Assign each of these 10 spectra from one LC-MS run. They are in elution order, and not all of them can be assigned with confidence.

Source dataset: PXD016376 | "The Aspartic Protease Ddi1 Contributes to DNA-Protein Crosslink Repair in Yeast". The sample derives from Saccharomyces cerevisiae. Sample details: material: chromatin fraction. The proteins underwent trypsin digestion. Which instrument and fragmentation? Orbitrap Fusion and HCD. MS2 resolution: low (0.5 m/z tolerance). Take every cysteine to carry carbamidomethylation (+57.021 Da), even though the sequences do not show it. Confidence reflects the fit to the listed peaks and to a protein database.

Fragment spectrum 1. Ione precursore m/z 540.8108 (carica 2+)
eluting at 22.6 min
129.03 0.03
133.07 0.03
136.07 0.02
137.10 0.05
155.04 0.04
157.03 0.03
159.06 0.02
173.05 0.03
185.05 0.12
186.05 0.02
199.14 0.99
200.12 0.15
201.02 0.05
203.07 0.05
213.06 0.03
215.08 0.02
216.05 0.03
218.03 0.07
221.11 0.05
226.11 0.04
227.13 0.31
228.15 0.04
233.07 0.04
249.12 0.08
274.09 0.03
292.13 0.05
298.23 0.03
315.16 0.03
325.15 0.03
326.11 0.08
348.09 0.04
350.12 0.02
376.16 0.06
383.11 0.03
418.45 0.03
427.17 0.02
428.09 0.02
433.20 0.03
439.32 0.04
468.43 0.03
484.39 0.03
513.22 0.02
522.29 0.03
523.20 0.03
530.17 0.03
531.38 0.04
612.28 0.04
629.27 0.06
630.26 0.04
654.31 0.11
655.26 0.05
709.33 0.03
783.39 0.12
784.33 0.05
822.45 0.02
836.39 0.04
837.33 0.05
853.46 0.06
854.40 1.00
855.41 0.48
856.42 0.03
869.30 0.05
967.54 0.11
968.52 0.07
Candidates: {"IIAENTNVAK(+8.01)": 0.99}
Marked peaks:
155.04  y_1
226.11  y_2
325.15  y_3
439.32  y_4
654.31  y_6
783.39  y_7
854.40  y_8
967.54  y_9
227.13  b_2
298.23  b_3
427.17  b_4
137.10  y_1-H2O
522.29  y_5-H2O
836.39  y_8-H2O
199.14  a_2
513.22  a_5
655.26  y_6 13C
784.33  y_7 13C
968.52  y_9 13C

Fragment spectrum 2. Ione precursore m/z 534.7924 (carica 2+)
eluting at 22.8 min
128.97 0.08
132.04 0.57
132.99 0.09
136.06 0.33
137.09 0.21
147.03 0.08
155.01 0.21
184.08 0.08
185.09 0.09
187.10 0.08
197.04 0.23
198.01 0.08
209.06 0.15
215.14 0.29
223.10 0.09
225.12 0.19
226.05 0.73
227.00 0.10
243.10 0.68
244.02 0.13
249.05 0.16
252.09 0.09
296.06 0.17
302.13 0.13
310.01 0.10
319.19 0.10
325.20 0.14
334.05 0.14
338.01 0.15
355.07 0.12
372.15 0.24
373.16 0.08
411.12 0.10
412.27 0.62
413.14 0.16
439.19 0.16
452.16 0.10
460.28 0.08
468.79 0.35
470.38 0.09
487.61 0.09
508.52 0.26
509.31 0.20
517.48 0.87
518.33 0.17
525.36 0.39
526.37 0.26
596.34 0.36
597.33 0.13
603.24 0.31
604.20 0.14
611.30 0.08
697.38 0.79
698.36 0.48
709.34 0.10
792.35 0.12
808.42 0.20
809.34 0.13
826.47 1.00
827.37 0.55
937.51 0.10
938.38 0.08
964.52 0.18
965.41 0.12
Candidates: {"NQETAISVAK(+8.01)": 0.99}
Marked peaks:
155.01  y_1
325.20  y_3
412.27  y_4
525.36  y_5
596.34  y_6
697.38  y_7
826.47  y_8
243.10  b_2
372.15  b_3
808.42  y_8-H2O
937.51  y_9-NH3
225.12  b_2-H2O
355.07  b_3-NH3
215.14  a_2
226.05  b_2-NH3 or y_2
373.16  b_3 13C
413.14  y_4 13C
597.33  y_6 13C
809.34  y_8-H2O 13C
827.37  y_8 13C

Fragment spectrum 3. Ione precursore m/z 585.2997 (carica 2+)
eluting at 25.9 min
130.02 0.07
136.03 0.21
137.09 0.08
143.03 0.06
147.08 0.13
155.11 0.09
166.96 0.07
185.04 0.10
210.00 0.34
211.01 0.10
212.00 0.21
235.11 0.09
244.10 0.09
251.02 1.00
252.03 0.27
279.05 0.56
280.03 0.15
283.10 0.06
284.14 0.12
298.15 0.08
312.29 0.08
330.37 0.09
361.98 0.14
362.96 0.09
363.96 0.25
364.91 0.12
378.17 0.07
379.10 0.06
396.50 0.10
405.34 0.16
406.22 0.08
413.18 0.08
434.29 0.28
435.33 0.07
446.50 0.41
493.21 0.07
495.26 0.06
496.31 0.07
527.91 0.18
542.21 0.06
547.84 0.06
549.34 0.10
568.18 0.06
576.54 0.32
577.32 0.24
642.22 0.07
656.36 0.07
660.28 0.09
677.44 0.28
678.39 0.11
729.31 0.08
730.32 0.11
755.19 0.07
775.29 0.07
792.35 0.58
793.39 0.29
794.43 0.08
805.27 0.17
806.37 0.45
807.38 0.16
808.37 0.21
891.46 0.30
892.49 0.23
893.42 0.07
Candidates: {"DYVDQDLR(+10.01)K(+8.01)": 0.99}
Marked peaks:
155.11  y_1
434.29  y_3
549.34  y_4
677.44  y_5
792.35  y_6
891.46  y_7
446.50  y_7^2
527.91  y_8^2
279.05  b_2
378.17  b_3
493.21  b_4
775.29  y_6-NH3
251.02  a_2
576.54  parent-H2O^2
136.03  immonium Y
435.33  y_3 13C
678.39  y_5 13C
793.39  y_6 13C

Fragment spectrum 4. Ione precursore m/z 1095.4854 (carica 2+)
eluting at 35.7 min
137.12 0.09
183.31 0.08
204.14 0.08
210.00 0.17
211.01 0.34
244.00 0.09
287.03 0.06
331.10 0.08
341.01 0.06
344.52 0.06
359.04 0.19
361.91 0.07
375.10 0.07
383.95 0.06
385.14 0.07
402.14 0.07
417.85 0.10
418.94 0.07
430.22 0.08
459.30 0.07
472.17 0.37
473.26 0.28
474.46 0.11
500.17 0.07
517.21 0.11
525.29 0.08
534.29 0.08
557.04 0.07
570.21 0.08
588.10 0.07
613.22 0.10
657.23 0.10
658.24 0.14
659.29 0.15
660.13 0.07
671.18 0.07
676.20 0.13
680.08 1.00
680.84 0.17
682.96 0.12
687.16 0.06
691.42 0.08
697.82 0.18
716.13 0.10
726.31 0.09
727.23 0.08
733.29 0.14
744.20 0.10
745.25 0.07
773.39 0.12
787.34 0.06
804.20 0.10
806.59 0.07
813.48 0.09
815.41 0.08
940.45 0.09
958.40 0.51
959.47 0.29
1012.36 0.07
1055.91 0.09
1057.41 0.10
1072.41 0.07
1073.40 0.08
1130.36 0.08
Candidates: {"DQDASAGVASGTGNPGAGGEDDLK at M+1": 0.98}
Marked peaks:
375.10  y_3
676.20  y_6
733.29  y_7
804.20  y_8
958.40  y_10
1072.41  y_11
244.00  b_2
359.04  b_3
430.22  b_4
517.21  b_5
588.10  b_6
744.20  b_8
815.41  b_9
472.17  y_4-H2O
658.24  y_6-H2O
659.29  y_6-NH3
940.45  y_10-H2O
341.01  b_3-H2O
500.17  b_5-NH3
570.21  b_6-H2O
726.31  b_8-H2O
331.10  a_3
402.14  a_4
716.13  a_8 or y_7-NH3
660.13  y_6-NH3 13C

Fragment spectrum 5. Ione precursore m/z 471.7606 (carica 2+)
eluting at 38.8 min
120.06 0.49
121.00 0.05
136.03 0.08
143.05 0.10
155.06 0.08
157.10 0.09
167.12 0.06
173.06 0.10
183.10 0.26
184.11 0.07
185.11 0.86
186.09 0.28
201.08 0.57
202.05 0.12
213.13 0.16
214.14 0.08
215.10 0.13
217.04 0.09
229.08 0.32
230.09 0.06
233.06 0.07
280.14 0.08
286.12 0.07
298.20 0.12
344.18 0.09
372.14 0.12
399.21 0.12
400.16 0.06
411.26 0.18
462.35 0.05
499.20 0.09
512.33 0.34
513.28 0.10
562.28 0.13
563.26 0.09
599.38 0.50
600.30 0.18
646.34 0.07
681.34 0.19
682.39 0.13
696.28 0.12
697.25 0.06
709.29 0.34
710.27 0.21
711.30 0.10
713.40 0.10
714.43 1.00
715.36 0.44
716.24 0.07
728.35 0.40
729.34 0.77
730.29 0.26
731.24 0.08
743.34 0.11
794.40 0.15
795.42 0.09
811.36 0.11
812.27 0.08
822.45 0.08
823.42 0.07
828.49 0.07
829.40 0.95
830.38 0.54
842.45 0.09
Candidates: {"LDDSTLLR(+10.01)": 0.99}
Marked peaks:
185.11  y_1
298.20  y_2
411.26  y_3
512.33  y_4
599.38  y_5
714.43  y_6
829.40  y_7
229.08  b_2
344.18  b_3
167.12  y_1-H2O
280.14  y_2-H2O
811.36  y_7-H2O
201.08  a_2
513.28  y_4 13C
600.30  y_5 13C
715.36  y_6 13C
830.38  y_7 13C

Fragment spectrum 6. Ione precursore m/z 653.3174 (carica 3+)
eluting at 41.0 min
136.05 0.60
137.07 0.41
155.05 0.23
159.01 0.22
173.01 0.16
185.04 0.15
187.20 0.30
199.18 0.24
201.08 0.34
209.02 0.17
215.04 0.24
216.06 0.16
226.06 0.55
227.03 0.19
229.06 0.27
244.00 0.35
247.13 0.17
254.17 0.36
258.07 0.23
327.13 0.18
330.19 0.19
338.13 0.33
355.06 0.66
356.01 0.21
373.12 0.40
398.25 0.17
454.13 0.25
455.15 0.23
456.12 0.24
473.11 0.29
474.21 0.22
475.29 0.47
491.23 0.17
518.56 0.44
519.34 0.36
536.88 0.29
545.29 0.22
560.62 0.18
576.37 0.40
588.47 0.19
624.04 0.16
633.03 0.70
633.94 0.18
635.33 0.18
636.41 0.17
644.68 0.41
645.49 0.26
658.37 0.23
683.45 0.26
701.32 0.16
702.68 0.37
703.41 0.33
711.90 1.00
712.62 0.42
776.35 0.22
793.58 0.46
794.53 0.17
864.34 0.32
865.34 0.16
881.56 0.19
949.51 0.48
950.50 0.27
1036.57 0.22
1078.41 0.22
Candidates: {"ENEYGTLDSPGHLYQVK(+8.01)": 0.99}
Marked peaks:
155.05  y_1
254.17  y_2
545.29  y_4
658.37  y_5
398.25  y_6^2
949.51  y_8
475.29  y_8^2
1036.57  y_9
518.56  y_9^2
576.37  y_10^2
633.03  y_11^2
683.45  y_12^2
456.12  y_12^3
711.90  y_13^2
793.58  y_14^2
244.00  b_2
373.12  b_3
226.06  b_2-H2O
355.06  b_3-H2O
136.05  immonium Y
356.01  b_3-H2O 13C
950.50  y_8 13C

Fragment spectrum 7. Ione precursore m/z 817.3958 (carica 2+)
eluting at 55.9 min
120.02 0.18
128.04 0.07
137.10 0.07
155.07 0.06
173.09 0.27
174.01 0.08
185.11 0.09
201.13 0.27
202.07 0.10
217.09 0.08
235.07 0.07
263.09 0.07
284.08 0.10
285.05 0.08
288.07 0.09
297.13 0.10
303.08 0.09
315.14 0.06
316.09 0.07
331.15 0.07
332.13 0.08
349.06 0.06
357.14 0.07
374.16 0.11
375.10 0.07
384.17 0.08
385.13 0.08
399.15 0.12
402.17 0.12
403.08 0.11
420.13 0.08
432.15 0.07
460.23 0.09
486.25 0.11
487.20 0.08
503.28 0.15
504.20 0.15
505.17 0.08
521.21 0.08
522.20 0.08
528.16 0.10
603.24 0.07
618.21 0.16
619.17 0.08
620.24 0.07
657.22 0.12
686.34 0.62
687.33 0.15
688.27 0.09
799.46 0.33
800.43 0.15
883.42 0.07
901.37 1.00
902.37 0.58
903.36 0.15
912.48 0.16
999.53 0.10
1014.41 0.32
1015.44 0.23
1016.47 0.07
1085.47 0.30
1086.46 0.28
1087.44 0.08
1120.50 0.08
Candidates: {"VTNSFALPFEEDEK(+8.01)": 0.99}
Marked peaks:
155.07  y_1
284.08  y_2
399.15  y_3
528.16  y_4
657.22  y_5
901.37  y_7
1014.41  y_8
1085.47  y_9
201.13  b_2
315.14  b_3
402.17  b_4
620.24  b_6
137.10  y_1-H2O
883.42  y_7-H2O
297.13  b_3-H2O
384.17  b_4-H2O
385.13  b_4-NH3
603.24  b_6-NH3
173.09  a_2
374.16  a_4
521.21  a_5
120.02  immonium F
902.37  y_7 13C
1015.44  y_8 13C

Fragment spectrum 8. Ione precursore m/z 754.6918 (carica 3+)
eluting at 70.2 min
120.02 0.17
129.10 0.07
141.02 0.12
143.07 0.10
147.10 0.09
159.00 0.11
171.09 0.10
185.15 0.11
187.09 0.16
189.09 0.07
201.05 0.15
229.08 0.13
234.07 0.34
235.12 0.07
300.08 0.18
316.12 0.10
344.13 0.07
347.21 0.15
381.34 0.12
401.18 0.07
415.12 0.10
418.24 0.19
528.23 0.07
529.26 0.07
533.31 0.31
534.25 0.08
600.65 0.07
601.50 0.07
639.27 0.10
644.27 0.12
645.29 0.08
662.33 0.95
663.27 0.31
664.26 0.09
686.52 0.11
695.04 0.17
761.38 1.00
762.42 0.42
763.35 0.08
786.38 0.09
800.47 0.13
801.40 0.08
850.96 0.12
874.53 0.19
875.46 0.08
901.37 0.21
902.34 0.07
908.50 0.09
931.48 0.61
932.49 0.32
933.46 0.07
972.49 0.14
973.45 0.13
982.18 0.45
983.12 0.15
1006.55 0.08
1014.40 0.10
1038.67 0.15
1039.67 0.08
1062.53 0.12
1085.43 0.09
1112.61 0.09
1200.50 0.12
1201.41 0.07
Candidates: no confident match

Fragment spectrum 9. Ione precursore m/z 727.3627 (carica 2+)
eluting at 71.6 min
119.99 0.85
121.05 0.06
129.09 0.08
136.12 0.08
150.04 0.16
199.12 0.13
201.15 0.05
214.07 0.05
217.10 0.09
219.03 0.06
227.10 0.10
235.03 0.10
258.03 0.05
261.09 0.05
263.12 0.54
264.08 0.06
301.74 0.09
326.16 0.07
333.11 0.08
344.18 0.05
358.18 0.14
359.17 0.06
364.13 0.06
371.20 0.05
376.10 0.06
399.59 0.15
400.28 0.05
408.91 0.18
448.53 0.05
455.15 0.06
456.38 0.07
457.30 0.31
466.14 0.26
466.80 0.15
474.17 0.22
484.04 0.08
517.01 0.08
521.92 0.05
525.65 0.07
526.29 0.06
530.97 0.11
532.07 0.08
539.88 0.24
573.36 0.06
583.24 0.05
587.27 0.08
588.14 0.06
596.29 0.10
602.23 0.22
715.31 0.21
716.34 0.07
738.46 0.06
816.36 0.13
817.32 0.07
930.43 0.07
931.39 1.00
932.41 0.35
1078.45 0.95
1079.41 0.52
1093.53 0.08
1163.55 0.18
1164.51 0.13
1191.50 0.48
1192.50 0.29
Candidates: {"RMADQLTDFLIM": 0.99}
Marked peaks:
150.04  y_1
263.12  y_2
376.10  y_3
474.17  b_4
602.23  b_5
715.31  b_6
816.36  b_7
408.91  b_7^2
931.39  b_8
466.14  b_8^2
1078.45  b_9
539.88  b_9^2
1191.50  b_10
596.29  b_10^2
358.18  y_3-H2O
129.09  a_1
1163.55  a_10
119.99  immonium F
716.34  b_6 13C
817.32  b_7 13C
932.41  b_8 13C
1079.41  b_9 13C
1192.50  b_10 13C

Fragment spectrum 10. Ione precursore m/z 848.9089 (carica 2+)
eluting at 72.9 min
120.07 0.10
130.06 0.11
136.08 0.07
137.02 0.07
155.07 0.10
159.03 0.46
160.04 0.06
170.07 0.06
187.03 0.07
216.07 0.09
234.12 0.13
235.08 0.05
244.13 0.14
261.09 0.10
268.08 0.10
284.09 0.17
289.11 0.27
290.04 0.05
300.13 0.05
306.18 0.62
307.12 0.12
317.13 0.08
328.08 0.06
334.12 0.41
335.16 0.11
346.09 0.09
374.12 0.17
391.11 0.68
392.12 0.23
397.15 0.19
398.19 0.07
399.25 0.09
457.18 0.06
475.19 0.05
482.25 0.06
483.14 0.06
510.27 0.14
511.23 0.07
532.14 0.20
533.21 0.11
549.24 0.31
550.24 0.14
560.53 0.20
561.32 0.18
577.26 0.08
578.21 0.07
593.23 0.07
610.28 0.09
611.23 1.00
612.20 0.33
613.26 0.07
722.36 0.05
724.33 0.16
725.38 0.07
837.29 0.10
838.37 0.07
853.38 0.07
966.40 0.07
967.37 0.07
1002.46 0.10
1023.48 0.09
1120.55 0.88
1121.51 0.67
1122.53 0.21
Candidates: {"WFGWPGLEIPDDEK(+8.01)": 0.99}
Marked peaks:
155.07  y_1
284.09  y_2
399.25  y_3
611.23  y_5
724.33  y_6
853.38  y_7
966.40  y_8
1023.48  y_9
1120.55  y_10
334.12  b_2
391.11  b_3
577.26  b_4
593.23  y_5-H2O
317.13  b_2-NH3
374.12  b_3-NH3
306.18  a_2
549.24  a_4
120.07  immonium F
392.12  b_3 13C
612.20  y_5 13C
725.38  y_6 13C
1121.51  y_10 13C